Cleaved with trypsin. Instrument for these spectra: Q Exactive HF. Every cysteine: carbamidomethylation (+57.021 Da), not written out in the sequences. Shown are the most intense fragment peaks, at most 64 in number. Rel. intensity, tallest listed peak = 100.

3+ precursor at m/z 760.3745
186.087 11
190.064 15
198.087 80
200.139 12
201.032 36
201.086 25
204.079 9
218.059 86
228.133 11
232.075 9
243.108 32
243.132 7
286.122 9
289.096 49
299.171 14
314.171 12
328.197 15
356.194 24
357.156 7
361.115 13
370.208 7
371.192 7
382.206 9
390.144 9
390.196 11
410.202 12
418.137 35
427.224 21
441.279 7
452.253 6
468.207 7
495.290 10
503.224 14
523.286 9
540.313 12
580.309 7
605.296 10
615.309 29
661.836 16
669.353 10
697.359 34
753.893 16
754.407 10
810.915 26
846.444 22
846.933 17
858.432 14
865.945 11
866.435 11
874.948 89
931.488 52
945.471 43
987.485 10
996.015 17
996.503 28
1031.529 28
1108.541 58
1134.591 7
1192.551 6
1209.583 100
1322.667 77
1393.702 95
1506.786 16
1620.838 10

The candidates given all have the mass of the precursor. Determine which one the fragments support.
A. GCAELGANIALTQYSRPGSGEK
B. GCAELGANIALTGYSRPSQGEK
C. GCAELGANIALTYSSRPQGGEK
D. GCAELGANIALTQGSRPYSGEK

C, peptide GCAELGANIALTYSSRPQGGEK. Matched b and y ions stand at 19 for A, 20 for B, 23 for C and 19 for D.

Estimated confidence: very high, 99%
Matched peaks: 1209.583 (y11+), 1393.702 (y13+), 874.948 (y17++), 218.059 (b2+), 1322.667 (y12+), 1108.541 (y10+), 931.488 (y18++), 289.096 (b3+), 945.471 (y9+), 418.137 (b4+), 697.359 (y13++), 243.108 (GAN internal), 615.309 (y6+), 1031.529 (y20++), 810.915 (y15++), 201.086 (AE internal), 356.194 (LGAN internal), 846.444 (y16++), 996.015 (y19++), 753.893 (y14++), 661.836 (y12++), 1506.786 (y14+), 190.064 (a2+), 858.432 (y8+), 299.171 (ANI internal), 361.115 (CAE internal), 200.139 (NI-CO internal), 314.171 (AEL internal), 390.196 (y4+), 186.087 (AN internal), 228.133 (NI internal), 866.435 (y17-NH3++), 865.945 (y17-H2O++), 987.485 (y19-NH3++), 605.296 (y11++), 1620.838 (y15+), 390.144 (a4+), 204.079 (CA-CO internal), 232.075 (CA internal), 370.208 (ANIA internal), 243.132 (EL internal), 371.192 (AELG internal), 1192.551 (y11-NH3+)